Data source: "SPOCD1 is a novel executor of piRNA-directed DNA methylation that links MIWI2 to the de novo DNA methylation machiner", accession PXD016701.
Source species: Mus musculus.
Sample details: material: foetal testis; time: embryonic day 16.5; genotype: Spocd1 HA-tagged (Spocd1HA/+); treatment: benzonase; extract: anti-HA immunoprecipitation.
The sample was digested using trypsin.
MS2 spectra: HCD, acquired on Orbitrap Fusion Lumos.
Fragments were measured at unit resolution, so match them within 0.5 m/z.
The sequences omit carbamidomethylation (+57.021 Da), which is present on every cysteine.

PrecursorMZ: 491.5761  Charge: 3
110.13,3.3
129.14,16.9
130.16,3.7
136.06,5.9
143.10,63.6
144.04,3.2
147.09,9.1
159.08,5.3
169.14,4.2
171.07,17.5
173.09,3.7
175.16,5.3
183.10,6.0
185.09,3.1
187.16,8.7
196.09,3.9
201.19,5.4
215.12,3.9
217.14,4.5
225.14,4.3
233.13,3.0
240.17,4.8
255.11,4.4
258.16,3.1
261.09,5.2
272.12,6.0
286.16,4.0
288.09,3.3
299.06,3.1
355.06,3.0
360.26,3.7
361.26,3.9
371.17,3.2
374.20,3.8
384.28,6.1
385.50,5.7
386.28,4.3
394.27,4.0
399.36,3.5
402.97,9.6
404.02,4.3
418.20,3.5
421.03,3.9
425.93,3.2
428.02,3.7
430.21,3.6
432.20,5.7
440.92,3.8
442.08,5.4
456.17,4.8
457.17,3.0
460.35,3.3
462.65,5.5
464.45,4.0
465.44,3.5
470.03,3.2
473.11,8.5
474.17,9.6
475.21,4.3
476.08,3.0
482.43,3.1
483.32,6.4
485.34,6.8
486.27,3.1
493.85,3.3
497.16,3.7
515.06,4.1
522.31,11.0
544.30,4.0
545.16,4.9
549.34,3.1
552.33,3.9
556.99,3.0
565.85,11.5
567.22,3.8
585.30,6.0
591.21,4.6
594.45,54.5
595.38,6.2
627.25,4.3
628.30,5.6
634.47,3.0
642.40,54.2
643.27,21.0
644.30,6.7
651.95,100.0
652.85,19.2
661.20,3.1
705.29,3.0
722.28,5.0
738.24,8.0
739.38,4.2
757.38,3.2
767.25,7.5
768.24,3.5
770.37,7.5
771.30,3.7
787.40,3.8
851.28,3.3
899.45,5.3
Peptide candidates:
  GLDGSGSEKPLCPR, confident, 99%
Modified residues: only the fixed ones; Mass error: -1.7 ppm; Cleavages seen: 11 of 13; From protein: Chromatin remodeling regulator CECR2 (Cecr2, E9Q2Z1); Location: 1059-1072; Protein's organism: Mus musculus; Precursor neutral mass: 1471.706 Da
Interpreted peaks: 143.10 (a2), 171.07 (b2), 175.16 (y1), 272.12 (y2), 286.16 (b3), 430.21 (b5), 432.20 (y3), 522.31 (y9^2+), 545.16 (y4), 565.85 (y10^2+), 594.45 (y11^2+), 642.40 (y5), 643.27 (y5 isotope), 651.95 (y12^2+), 770.37 (y6), 771.30 (y6 isotope), 899.45 (y7)